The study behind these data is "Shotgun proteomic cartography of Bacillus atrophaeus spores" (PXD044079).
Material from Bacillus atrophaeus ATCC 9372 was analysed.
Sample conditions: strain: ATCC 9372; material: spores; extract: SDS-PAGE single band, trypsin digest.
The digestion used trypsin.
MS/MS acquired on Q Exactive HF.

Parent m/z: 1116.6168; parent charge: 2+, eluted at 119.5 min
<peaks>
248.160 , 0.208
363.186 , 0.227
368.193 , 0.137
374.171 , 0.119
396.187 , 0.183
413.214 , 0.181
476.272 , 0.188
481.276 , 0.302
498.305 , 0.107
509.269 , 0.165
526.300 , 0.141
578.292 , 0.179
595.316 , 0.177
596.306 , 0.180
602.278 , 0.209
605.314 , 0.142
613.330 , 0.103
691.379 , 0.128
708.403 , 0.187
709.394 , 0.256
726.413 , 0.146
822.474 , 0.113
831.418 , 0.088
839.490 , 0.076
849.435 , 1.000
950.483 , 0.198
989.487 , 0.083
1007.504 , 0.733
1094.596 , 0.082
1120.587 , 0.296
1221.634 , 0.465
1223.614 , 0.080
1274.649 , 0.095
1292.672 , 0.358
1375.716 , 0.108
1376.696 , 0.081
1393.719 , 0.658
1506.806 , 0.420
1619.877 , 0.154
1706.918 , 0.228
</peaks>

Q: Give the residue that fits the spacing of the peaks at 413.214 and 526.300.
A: With a residue mass of 113.084, leucine or isoleucine (L/I) matches the gap of 113.086.

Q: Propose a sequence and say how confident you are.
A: LAGGNLSLLTATLGTPFEIDTK
ID confidence: probable
Could also be: none close

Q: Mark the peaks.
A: 248.160 = y2, 363.186 = y3, 374.171 = internal-PFE, 396.187 = b5-NH3, 413.214 = b5, 476.272 = y4, 498.305 = a6, 509.269 = b6-NH3, 526.300 = b6, 595.316 = b7-H2O, 596.306 = b7-NH3, 602.278 = internal-PFEID, 605.314 = y5, 613.330 = b7, 708.403 = b8-H2O, 709.394 = b8-NH3, 726.413 = b8, 822.474 = b9-NH3, 831.418 = y7-H2O, 839.490 = b9, 849.435 = y7, 950.483 = y8, 989.487 = y9-H2O, 1007.504 = y9, 1120.587 = y10, 1221.634 = y11, 1292.672 = y12, 1375.716 = y13-H2O, 1376.696 = y13-NH3, 1393.719 = y13, 1506.806 = y14, 1619.877 = y15, 1706.918 = y16

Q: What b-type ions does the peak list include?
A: b5, b6, b7, b8 and b9.